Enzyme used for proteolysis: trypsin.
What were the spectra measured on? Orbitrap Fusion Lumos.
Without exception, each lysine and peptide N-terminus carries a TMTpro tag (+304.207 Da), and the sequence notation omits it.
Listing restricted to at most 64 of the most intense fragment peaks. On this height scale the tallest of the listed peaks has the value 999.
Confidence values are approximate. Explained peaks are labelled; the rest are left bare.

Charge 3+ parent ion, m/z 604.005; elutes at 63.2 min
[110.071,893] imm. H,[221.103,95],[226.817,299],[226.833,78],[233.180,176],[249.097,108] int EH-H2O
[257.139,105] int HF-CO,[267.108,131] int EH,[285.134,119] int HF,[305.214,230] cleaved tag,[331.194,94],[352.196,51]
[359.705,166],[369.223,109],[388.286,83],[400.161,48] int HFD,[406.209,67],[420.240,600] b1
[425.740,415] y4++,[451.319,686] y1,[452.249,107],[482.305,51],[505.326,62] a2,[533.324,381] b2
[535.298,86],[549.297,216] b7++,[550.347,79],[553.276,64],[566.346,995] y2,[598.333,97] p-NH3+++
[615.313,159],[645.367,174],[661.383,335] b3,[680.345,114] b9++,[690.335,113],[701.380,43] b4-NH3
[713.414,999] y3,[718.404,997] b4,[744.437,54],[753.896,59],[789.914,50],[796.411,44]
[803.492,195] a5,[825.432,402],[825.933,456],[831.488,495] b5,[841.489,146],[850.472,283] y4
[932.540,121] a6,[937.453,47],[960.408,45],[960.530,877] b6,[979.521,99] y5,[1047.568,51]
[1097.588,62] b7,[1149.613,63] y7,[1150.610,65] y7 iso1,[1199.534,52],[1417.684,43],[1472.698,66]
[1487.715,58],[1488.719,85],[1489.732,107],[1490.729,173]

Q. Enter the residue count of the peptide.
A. Residues: 10.

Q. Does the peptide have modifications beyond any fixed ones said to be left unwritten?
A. No modification to report.

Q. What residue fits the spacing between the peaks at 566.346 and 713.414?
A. The gap equals 147.068 and corresponds to phenylalanine (F), which has a residue mass of 147.068.

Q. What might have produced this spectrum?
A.
1) DIQGLEHFDK - 99%

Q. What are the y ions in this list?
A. y1, y2, y3, y4, y5 and y7.

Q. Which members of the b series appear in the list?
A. b1, b2, b3, b4, b5, b6, b7 and b9.

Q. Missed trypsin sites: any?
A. No, none.